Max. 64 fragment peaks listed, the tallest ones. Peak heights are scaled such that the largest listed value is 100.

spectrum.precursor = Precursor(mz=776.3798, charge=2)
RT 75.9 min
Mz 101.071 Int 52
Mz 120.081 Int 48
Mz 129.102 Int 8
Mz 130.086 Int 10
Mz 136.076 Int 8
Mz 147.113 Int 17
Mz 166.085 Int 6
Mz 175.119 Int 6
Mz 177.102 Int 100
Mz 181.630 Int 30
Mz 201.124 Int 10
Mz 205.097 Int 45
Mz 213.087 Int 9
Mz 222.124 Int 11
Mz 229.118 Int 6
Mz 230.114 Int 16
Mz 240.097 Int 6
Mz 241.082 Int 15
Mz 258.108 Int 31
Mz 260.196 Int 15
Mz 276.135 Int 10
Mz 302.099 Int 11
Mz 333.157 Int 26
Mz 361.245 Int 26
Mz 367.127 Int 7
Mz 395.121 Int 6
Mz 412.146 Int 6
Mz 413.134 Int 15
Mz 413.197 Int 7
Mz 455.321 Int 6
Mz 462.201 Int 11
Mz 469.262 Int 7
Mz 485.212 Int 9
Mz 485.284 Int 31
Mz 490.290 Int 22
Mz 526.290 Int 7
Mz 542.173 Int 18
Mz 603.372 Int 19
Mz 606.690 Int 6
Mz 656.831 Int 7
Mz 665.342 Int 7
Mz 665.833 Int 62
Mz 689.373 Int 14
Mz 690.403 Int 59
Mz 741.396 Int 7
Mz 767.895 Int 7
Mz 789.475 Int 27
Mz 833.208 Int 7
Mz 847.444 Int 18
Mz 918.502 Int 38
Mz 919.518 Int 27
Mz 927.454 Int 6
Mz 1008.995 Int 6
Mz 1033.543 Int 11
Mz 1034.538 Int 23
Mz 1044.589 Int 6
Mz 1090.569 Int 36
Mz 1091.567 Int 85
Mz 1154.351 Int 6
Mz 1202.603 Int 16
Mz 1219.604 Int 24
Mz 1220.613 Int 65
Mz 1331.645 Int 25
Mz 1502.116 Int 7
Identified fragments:
147.113: y1+ +K
260.196: y2+ +L
361.245: y3+ +T
490.290: y4+ +E
603.372: y5+ +L
690.403: y6+ +S
789.475: y7+ +V
918.502: y8+ +E
1033.543: y9+ +D
1090.569: y10+ +G
1219.604: y11+ +E
205.097: b2+ +GF
333.157: b3+ +Q
462.201: b4+ +E
129.102: y1-H2O+
130.086: y1-NH3+
665.342: y12-H2O++
665.833: y12-NH3++
177.102: a2+
201.124: internal SL
229.118: internal EV
230.114: internal QE-CO
240.097: internal QE-H2O
258.108: internal QE
276.135: internal FQ
302.099: internal EGD
101.071: imm. Q
120.081: imm. F
Sequence: GFQEGDEVSLETLK (confidence 99%)
Modified residues: none
Protein match: Large ribosomal subunit protein uL15c (RPL15, P25873)
Location: 170-183
Taxon: Arabidopsis thaliana
Precursor neutral mass: 1550.745 Da
Cleavage: one end was not made by the enzyme

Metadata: The specimen is from Arabidopsis thaliana. Experimental condition: genotype: DCS1 overexpression (YFP tag); treatment: immunoprecipitation bait DCS1 (YFP tag). Proteins were subjected to digestion with trypsin. The spectra come from Orbitrap Fusion, and fragmentation was by HCD.